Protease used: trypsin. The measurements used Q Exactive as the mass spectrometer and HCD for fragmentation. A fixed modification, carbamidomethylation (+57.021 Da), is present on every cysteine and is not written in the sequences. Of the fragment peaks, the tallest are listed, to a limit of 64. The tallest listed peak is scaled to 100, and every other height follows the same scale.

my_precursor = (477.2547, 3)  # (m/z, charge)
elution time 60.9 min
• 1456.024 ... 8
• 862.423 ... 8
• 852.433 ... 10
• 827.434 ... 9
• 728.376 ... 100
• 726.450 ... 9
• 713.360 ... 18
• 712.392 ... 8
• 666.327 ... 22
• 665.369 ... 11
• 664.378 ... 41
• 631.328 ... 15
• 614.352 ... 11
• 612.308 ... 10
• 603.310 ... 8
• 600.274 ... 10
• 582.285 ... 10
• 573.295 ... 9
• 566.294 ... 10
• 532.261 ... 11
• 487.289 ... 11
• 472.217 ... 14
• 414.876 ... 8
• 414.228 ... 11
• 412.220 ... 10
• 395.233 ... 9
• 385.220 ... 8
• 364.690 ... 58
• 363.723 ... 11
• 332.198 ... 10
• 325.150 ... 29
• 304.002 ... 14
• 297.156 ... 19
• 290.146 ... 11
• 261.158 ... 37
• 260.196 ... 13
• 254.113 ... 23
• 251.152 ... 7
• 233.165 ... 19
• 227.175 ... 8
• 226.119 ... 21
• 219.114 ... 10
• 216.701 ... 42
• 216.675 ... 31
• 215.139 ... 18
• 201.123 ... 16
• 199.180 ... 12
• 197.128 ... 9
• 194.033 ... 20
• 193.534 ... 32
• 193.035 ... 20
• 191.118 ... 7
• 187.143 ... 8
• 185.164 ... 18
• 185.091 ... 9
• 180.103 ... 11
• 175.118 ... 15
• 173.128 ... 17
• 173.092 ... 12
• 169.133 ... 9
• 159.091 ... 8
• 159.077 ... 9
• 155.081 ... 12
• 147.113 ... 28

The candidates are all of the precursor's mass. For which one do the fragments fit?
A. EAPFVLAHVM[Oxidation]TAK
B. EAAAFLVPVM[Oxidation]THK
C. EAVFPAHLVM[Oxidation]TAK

B, which is EAAAFLVPVM[Oxidation]THK. Matched ions (b and y): 1 for A, 9 for B and 1 for C.

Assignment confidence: confident, 99%
Ions assigned:
y1	147.11
a2	173.09
b3-18	254.11
b4-18	325.15
int. AFL	332.20
y6^2	364.69
y3	385.22
y7^2	414.23
b5-18	472.22
y4	532.26
b6	603.31
y5	631.33
y6-64	664.38
y6	728.38
y7	827.43